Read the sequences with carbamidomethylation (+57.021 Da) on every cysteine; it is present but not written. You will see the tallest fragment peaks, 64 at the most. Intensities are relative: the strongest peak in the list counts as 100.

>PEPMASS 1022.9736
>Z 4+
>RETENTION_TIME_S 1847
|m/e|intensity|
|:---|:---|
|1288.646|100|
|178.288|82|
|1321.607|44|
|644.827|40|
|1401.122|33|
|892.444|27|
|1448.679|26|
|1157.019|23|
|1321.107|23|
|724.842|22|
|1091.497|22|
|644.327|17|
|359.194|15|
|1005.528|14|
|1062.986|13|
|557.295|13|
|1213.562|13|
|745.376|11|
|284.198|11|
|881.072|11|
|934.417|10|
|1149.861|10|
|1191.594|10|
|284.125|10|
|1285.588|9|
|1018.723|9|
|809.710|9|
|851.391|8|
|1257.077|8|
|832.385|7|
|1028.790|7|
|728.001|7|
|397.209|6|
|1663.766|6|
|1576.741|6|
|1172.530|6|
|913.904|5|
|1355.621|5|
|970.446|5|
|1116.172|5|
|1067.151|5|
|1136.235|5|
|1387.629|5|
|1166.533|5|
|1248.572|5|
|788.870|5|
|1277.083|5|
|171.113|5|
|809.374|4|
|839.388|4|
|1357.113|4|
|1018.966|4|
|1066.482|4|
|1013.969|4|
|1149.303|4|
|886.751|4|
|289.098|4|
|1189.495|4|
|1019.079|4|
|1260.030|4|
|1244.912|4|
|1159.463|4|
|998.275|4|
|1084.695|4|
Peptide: VALLSGGGSGHEPM(ox)HCGYIGQGMLSGACPGEIFTSPTPDK
Estimated confidence: very strong
Lower-ranked matches: n/a
Modifications: oxidation on M14
Molecular formula: C174H270N48O58S4
Calculated mass: 4087.8536 Da
Share of listed intensity explained: 76%
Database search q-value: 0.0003
Annotation: 171.113 b_2; 284.125 int. PGE; 284.198 b_3; 289.098 int. GAC; 359.194 y_3; 397.209 int. PGEI; 557.295 y_5; 644.327 y_6; 644.827 y_12++; 724.842 y_13++; 728.001 b_22+++; 745.376 y_7; 788.870 y_15++; 809.374 b_24+++; 809.710 b_24+++ M+1; 881.072 b_27+++; 892.444 y_8; 913.904 b_18++; 934.417 b_28+++; 970.446 b_19++; 1005.528 y_9; 1018.723 prec-NH3++++; 1018.966 prec-NH3++++ M+1; 1028.790 b_31+++; 1062.986 b_21++; 1066.482 b_32+++; 1091.497 b_22++; 1157.019 b_23++; 1191.594 y_11; 1213.562 b_24++; 1248.572 b_25-NH3++; 1257.077 b_25++; 1277.083 b_26-NH3++; 1285.588 b_26++; 1288.646 y_12; 1321.107 b_27++; 1321.607 b_27++ M+1; 1401.122 b_28++; 1448.679 y_13; 1576.741 y_15; 1663.766 y_16

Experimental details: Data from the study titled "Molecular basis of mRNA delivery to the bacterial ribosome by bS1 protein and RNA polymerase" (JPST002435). Organism: Escherichia coli. The sample: fraction: peptide SEC fraction 5. Digested with trypsin. Which instrument and fragmentation? Orbitrap Fusion Lumos and HCD.